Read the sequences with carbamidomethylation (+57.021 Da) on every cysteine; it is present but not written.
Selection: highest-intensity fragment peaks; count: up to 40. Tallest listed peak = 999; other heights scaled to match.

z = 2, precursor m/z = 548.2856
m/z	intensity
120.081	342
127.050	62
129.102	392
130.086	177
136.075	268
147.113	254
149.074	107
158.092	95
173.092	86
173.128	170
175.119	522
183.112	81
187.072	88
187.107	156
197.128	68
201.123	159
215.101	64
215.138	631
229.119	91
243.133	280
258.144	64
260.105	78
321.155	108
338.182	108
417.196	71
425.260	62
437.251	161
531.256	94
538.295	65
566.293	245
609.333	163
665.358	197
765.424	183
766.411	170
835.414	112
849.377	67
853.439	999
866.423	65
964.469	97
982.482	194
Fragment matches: 175.119 (y1 +R); 338.182 (y2 +Y); 437.251 (y3 +V); 566.293 (y4 +E); 665.358 (y5 +V); 766.411 (y6 +T); 853.439 (y7 +S); 982.482 (y8 +E); 243.133 (b2 +LE); 158.092 (y1-NH3); 321.155 (y2-NH3); 964.469 (y8-H2O); 215.138 (a2); 173.128 (int TV-CO); 183.112 (int TV-H2O); 201.123 (int TV); 229.119 (int VE); 417.196 (int ESTV); 136.075 (imm. Y)
Sequence: LESTVEVYR, probability 99%
PTMs: none
Formula: C48H78N12O17
Bond coverage: 8 of 8
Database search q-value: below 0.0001
Protein's organism: Mus musculus
Neutral mass: 1094.557 Da
Stretches of unproven order: none

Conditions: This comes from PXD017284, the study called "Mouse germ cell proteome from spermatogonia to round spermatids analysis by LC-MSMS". Source organism: Mus musculus. Digestion protease: trypsin. Spectra were acquired by HCD fragmentation; the instrument was Q Exactive HF.